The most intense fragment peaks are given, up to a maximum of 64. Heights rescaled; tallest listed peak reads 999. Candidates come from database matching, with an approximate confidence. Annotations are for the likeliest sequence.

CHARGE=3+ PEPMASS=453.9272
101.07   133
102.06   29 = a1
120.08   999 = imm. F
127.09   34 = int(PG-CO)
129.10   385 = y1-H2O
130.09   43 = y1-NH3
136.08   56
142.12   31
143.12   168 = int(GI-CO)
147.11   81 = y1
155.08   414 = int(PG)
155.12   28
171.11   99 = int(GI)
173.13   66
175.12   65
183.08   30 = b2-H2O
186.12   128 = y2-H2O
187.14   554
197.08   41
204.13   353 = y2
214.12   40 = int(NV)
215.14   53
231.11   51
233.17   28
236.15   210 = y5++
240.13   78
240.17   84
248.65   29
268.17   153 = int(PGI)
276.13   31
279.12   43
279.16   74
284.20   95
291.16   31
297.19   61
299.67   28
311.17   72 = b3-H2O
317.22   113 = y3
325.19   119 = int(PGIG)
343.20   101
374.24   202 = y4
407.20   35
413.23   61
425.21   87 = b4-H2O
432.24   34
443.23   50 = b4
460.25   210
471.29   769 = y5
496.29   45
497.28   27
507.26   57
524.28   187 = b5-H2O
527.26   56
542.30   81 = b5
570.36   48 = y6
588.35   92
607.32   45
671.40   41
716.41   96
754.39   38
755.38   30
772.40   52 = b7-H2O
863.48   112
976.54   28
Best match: EAKNVFTVPGIGK
ID confidence: very high
Elemental formula: C62H102N16O18 | Theoretical neutral mass: 1358.7558 Da | Intensity explained: 64% | From protein: Viral histone-like protein (hupB, A0A0K2GIF8) | Species: Nitrospira moscoviensis | Neutral mass: 1358.760 Da

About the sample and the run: Taxonomy: Nitrospira moscoviensis. Sample conditions: strain: M-1; genome: NZ_CP011801.1; material: cells; medium: NOB mineral salts medium with nitrite; setting: membrane bioreactor, steady state; extract: membrane protein fraction (DDM solubilised). Protein digestion was performed with trypsin. The peptides were measured on Q Exactive.